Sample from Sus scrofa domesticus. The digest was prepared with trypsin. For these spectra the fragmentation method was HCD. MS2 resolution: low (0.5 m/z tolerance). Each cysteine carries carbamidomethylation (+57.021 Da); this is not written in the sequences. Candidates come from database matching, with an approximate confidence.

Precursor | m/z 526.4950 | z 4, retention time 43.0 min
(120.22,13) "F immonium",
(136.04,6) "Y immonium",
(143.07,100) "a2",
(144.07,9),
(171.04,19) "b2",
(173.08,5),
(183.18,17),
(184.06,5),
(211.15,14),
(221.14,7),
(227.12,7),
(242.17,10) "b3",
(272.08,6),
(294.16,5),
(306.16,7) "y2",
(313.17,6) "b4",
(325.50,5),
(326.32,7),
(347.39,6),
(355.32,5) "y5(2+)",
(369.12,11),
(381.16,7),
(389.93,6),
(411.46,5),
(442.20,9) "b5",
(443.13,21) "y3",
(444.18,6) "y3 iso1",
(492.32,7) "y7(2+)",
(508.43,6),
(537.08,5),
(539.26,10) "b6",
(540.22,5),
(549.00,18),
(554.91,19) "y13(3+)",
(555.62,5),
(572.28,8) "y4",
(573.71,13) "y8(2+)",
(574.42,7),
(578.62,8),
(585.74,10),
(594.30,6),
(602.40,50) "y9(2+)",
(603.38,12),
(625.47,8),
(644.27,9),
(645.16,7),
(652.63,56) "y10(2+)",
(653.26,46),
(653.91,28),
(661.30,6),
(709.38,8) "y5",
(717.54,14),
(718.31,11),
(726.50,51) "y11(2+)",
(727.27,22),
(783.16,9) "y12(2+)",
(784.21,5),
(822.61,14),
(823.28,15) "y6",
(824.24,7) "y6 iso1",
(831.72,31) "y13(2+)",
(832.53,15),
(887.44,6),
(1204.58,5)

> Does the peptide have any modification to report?
No, nothing to report.

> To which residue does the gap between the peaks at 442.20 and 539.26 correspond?
Measured gap 97.06 versus residue mass 97.05: a match to proline (P).

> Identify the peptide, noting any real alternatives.
GIAAEPLFTGYCNHEHRM 0.99

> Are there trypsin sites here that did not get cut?
Count: 1. Location: after R17.

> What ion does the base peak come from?
The identity of the m/z 143.07 peak is a2: the first 2 residues (GI), charge 1+, minus CO.

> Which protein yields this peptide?
Beta-hexosaminidase subunit beta (HEXB, Q29548), residues 514 to 531.

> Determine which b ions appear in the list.
b2, b3, b4, b5 and b6.